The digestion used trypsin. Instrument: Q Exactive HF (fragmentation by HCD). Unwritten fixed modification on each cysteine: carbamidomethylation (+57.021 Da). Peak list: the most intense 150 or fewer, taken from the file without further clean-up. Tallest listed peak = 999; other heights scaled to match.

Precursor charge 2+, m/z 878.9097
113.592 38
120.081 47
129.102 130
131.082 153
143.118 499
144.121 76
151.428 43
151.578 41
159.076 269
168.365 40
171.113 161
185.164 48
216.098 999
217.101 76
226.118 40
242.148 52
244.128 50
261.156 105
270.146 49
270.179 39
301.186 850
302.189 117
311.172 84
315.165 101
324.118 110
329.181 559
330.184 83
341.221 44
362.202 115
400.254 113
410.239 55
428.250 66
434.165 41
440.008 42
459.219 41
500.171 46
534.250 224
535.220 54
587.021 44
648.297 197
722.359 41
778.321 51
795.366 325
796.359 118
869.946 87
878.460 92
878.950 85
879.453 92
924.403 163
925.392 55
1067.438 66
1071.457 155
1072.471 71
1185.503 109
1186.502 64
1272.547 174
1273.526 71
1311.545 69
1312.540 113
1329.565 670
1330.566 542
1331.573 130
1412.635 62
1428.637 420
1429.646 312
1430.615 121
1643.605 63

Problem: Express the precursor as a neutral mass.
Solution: The m/z less the proton mass (1.00728), all multiplied by 2, is 1755.805 Da.

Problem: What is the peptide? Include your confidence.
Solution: SAGIVGSNFEFNGDTNK, probability 0.99

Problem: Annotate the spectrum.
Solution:
- 120.081: immonium F
- 129.102: y1-H2O
- 131.082: a2
- 143.118: internal GI-CO
- 144.121: internal GI-CO 13C
- 159.076: b2
- 171.113: internal GI
- 216.098: b3
- 217.101: b3 13C
- 242.148: internal AGI
- 244.128: y2-NH3
- 261.156: y2
- 270.179: internal GIV
- 301.186: a4
- 302.189: a4 13C
- 311.172: b4-H2O
- 329.181: b4
- 330.184: b4 13C
- 362.202: y3
- 400.254: a5
- 410.239: b5-H2O
- 428.250: b5
- 434.165: internal FNGD
- 459.219: y4-H2O
- 534.250: y5
- 648.297: y6
- 795.366: y7
- 924.403: y8
- 1185.503: y10
- 1186.502: y10 13C
- 1272.547: y11
- 1311.545: y12-H2O
- 1312.540: y12-NH3
- 1329.565: y12
- 1330.566: y12 13C
- 1331.573: y12 13C2
- 1428.637: y13
- 1429.646: y13 13C

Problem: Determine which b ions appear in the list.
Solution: b2, b3, b4 and b5.

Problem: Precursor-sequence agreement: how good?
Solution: By calculation the m/z is 878.9105, which means an error of -0.9 ppm.

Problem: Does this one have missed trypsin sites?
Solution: No missed sites.

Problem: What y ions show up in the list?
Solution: y2, y3, y5, y6, y7, y8, y10, y11, y12 and y13.